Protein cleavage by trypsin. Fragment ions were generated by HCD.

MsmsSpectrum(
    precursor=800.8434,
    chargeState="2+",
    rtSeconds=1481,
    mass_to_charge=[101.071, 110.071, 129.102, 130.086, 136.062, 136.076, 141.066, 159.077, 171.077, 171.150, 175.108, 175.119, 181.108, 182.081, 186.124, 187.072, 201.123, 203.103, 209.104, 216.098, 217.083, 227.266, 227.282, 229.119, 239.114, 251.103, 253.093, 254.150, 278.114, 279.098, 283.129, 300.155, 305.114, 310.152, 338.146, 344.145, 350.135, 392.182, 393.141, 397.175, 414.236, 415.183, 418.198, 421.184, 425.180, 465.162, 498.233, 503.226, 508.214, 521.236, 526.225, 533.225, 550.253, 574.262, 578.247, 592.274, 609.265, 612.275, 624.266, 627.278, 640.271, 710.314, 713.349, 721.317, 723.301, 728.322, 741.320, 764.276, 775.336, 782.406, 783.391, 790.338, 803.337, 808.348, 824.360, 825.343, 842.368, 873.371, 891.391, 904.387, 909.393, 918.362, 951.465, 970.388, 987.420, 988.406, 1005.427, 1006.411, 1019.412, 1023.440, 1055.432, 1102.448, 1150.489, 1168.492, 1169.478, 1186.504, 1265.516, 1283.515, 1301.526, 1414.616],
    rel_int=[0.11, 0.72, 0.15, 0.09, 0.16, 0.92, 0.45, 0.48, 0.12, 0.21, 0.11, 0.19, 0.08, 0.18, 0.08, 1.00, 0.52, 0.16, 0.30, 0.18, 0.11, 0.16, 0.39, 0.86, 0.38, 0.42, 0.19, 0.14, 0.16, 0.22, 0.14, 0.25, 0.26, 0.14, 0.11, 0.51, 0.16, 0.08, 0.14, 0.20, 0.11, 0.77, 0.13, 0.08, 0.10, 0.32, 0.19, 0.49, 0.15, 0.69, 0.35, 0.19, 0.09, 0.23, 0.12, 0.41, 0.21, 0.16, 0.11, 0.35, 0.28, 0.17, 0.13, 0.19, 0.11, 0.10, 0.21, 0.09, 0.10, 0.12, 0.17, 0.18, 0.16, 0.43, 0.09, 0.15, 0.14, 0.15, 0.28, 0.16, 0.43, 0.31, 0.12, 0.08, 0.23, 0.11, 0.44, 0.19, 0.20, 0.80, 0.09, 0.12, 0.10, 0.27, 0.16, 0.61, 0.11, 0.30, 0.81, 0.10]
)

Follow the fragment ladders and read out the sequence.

The neutral mass calculated from the precursor m/z 800.8434 and charge 2+ is 1599.672 Da.

From a start of water plus a proton (19.018), the y ions read from the C-terminal end:
y1 182.081: +163.063 = Y
y2 283.129: +101.048 = T
y4 521.236: +238.107 = tentatively H + T, order unknown
y5 592.274: +71.038 = A
y6 721.317: +129.043 = E
y7 808.348: +87.031 = S
y8 909.393: +101.045 = T
y9 1023.440: +114.047 = N
y10 1186.504: +163.064 = Y
y11 1301.526: +115.022 = D
y12 1414.616: +113.090 = L/I
Interval from the last y ion to the full peptide (MH+): 186.06 = tentatively W, or A + D, or E + G, order unknown

b ions read from the N-terminal end; the starting point is a proton (1.007):
b? 187.072: +186.065 = tentatively W, or A + D, or E + G, order unknown
b? 300.155: +113.083 = L/I
b? 415.183: +115.028 = D
b? 578.247: +163.064 = Y

These steps get as far as <186.065>LDYNTSEA<238.107>TY, leaving the gaps open. L is written for L/I.

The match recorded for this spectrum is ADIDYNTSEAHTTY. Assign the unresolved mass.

186.065 Da is AD, whose residues add up to 186.064.
238.107 Da is HT, whose residues add up to 238.107.
Total: 1599.669 Da calculated, 1599.672 Da from the precursor.

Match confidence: confident
Explained peaks: 110.071: imm(H); 136.076: imm(Y); 159.077: a2; 175.108: int. TT-CO; 181.108: int. AH-CO; 182.081: y1; 187.072: b2; 201.123: int. DI-CO; 203.103: int. TT; 209.104: int. AH; 216.098: int. NT; 217.083: int. SE; 229.119: int. DI; 239.114: int. HT; 251.103: int. DY-CO; 278.114: int. YN; 279.098: int. DY; 283.129: y2; 300.155: b3; 310.152: int. AHT; 338.146: int. EAH; 344.145: int. DID; 392.182: int. IDY; 393.141: int. DYN; 397.175: b4-H2O; 415.183: b4; 425.180: int. SEAH; 503.226: y4-H2O; 521.236: y4; 550.253: a5; 574.262: y5-H2O; 578.247: b5; 592.274: y5; 721.317: y6; 790.338: y7-H2O; 808.348: y7; 891.391: y8-H2O; 909.393: y8; 1005.427: y9-H2O; 1006.411: y9-NH3; 1023.440: y9; 1168.492: y10-H2O; 1169.478: y10-NH3; 1186.504: y10; 1283.515: y11-H2O; 1301.526: y11; 1414.616: y12